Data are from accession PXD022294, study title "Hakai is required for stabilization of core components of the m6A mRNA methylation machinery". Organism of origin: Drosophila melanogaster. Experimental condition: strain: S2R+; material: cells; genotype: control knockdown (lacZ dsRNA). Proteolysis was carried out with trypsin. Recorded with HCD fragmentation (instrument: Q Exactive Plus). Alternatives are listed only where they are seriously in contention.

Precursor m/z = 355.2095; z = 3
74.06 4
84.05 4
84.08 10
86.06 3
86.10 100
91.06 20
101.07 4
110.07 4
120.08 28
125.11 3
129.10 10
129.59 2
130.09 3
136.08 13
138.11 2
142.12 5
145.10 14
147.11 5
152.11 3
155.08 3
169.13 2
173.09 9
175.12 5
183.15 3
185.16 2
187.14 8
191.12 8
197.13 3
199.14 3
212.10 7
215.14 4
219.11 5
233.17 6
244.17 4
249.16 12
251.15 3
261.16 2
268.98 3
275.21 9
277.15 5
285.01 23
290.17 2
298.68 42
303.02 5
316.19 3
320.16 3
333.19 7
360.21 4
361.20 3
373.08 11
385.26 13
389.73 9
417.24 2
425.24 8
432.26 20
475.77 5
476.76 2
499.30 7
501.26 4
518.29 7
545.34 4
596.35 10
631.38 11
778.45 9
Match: LTAFIQDKK 99%
Mods: none; Molecular formula: C49H82N12O14; Bonds covered: 7 of 8; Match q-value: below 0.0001; Taxon: Drosophila melanogaster; Observed mass: 1062.607 Da
What each peak is: y1++ (74.06) | imm. Q-NH3 (84.05) | imm. K-NH3 (84.08) | imm. L/I (86.10) | imm. Q (101.07) | imm. F (120.08) | y1-H2O+ (129.10) | y2-NH3++ (129.59) | y1-NH3+ (130.09) | y2++ (138.11) | TA-CO internal (145.10) | y1+ (147.11) | TA-H2O internal (155.08) | TA internal (173.09) | a2+ (187.14) | AF-CO internal (191.12) | b2-H2O+ (197.13) | b2+ (215.14) | AF internal (219.11) | FI-CO internal (233.17) | FI internal (261.16) | y2+ (275.21) | y5++ (316.19) | TAF internal (320.16) | y6++ (389.73) | y7++ (425.24) | y8++ (475.77) | y4-NH3+ (501.26) | y4+ (518.29) | y5+ (631.38) | y6+ (778.45)